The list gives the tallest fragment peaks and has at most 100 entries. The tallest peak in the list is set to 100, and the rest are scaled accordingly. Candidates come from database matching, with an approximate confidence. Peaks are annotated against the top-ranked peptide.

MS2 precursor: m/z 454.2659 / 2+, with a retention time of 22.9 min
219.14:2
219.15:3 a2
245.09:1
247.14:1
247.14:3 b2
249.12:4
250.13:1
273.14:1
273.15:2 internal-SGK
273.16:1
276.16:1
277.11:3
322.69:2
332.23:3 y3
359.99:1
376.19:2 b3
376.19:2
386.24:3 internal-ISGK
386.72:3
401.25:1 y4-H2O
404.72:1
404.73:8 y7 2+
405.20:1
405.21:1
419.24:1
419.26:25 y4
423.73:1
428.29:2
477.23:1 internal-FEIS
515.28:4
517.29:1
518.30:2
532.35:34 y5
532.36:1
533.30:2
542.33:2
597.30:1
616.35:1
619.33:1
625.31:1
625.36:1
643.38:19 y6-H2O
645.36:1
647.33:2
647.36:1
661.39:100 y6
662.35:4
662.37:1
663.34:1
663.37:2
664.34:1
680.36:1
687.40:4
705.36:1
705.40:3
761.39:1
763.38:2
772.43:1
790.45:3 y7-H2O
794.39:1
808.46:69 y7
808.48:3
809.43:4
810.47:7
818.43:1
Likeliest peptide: VFEISGKK
Assignment confidence: 99%
Calculated mass: 906.5175 Da
Precursor error: -0.2 ppm
Backbone bonds with an ion: 5 of 7
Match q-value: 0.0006
Protein: ATP citrate synthase (NEF87_000073, A0ABY6HKG4)
Protein positions: 93-100
Taxon: Candidatus Lokiarchaeum
Order not fixed by the main ion series: G6-K8

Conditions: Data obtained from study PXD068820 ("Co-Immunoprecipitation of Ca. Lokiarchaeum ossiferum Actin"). This sample is of Candidatus Lokiarchaeum ossiferum origin. Experimental condition: material: formaldehyde-crosslinked cell lysate; treatment: IgG beads (control); extract: immunoprecipitation, on-bead digest. Digestion: trypsin. Tandem mass spectra were obtained on timsTOF HT.